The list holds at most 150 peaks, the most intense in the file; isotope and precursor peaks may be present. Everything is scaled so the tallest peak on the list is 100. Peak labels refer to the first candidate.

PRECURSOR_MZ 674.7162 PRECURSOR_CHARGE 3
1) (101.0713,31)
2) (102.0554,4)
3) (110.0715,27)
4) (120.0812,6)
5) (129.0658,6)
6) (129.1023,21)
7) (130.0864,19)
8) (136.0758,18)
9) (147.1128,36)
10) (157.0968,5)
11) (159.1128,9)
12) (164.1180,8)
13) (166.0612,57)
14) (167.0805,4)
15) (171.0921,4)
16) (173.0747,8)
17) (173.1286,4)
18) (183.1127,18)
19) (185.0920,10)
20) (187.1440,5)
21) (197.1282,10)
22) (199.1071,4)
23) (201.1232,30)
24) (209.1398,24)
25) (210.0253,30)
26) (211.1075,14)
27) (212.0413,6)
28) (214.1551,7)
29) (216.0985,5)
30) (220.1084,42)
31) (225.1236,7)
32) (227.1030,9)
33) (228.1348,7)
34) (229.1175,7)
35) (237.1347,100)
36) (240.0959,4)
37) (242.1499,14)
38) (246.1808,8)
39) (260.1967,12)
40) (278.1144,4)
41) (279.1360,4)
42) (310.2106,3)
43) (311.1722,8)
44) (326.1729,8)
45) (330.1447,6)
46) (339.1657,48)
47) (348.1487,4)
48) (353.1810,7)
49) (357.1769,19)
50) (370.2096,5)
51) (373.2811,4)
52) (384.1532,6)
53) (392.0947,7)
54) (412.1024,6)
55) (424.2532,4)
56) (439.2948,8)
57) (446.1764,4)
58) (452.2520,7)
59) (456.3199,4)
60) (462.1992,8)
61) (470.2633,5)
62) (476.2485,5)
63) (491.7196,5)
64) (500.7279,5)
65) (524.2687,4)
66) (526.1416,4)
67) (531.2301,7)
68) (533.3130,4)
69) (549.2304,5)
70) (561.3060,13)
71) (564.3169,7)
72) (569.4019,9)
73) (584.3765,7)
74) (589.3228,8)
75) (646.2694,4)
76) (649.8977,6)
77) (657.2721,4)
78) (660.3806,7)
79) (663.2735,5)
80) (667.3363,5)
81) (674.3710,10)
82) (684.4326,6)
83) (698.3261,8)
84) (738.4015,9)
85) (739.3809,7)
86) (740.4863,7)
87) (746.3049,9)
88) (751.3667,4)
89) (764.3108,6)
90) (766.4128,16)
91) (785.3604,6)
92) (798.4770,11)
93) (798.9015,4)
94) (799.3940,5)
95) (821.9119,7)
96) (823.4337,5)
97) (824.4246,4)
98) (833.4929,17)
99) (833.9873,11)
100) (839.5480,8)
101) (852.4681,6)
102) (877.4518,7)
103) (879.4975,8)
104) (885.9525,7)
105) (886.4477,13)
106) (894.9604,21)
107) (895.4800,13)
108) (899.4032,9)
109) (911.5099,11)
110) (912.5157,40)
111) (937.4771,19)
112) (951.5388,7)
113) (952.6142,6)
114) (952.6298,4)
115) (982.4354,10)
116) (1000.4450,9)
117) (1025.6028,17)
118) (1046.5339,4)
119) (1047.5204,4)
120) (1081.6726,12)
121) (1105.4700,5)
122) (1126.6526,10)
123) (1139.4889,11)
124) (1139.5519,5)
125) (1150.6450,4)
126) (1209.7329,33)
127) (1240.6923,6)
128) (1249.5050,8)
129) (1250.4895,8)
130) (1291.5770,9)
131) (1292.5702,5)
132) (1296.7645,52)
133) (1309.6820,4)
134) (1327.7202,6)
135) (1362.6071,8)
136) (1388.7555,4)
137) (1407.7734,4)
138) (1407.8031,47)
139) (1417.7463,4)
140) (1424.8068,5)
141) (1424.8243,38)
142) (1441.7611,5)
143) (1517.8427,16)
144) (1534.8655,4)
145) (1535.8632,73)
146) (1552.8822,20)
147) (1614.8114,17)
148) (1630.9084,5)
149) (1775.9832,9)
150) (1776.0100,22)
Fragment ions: y1 = 147.1128, y2 = 246.1808, y6 = 584.3765, y8 = 839.5480, y9 = 952.6298, y10 = 1081.6726, y12 = 1209.7329, y13 = 1296.7645, y14 = 1424.8243, y15 = 1552.8822, y16 2+ = 833.4929, b2 = 229.1175, b3 = 357.1769, b4 = 470.2633, y1-H2O = 129.1023, y1-NH3 = 130.0864, y14-NH3 = 1407.8031, y15-H2O = 1534.8655, y15-NH3 = 1535.8632, y17-H2O = 1776.0100, b2-H2O = 211.1075, b3-H2O = 339.1657, b4-H2O = 452.2520, b16-H2O 2+ = 823.4337, a1 = 102.0554, a2 = 201.1232, internal-SGA = 216.0985, internal-GAL = 242.1499, internal-QLQ = 370.2096, immonium Q = 101.0713, y16 2+ iso1 = 833.9873
Matches:
#1 EVQLQQSGAELVRPGALVK, 99%
Modifications: none | Theoretical neutral mass: 2021.1269 Da | Matched intensity: 36% | Bonds covered: 12 of 18 | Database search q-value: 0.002 | Species: Mus musculus | Observed mass: 2021.127 Da | Termini: one end was not made by the enzyme

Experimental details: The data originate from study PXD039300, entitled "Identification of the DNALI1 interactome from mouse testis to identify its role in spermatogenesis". The sample under study is from Mus musculus. Recorded for this sample: material: testis; genotype: Dnali1 knockout; treatment: anti-DNALI1 immunoprecipitation; extract: anti-DNALI1 immunoprecipitate; method: Orbitrap Fusion HCD DDA. The enzyme used for digestion was trypsin. Fragments with a clear isotope pattern were recalculated as singly charged ions.